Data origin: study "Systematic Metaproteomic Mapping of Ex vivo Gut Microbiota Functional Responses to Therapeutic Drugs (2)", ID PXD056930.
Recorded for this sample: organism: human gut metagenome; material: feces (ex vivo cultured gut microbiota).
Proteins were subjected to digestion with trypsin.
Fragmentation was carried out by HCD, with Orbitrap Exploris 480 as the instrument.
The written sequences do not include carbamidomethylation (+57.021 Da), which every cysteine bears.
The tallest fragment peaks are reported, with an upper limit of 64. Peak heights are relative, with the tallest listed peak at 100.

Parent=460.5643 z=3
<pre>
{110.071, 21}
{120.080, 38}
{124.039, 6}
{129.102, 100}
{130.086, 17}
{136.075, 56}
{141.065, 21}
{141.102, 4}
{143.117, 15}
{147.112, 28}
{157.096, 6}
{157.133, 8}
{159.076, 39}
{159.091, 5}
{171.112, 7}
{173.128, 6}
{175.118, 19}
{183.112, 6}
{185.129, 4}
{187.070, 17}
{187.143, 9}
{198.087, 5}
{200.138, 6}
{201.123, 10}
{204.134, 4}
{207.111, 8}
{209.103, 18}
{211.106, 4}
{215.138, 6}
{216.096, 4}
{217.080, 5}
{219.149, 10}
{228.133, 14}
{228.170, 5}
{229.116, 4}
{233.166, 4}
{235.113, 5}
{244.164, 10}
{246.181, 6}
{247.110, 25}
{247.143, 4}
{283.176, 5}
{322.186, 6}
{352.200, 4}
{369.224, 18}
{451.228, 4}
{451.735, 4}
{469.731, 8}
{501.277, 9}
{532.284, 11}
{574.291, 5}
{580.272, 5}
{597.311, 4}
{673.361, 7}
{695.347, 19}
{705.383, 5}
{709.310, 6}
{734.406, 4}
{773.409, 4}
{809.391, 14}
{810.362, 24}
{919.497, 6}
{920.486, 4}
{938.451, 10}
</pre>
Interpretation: GEGVVKTEEEFR (prob. 99%)
Modified residues: none
Formula: C59H94N16O22
Theoretical neutral mass: 1378.6729 Da
Intensity explained: 24%
Precursor neutral mass: 1378.671 Da
Order not fixed by the main ion series: G1-E2, G3-V5
What each peak is:
159.076 a2
120.080 imm. F
810.362 y6
175.118 y1
187.070 b2
938.451 y7
469.731 y7++
322.186 y2
709.310 y5
580.272 y4
216.096 a3
597.311 y10++
451.228 y3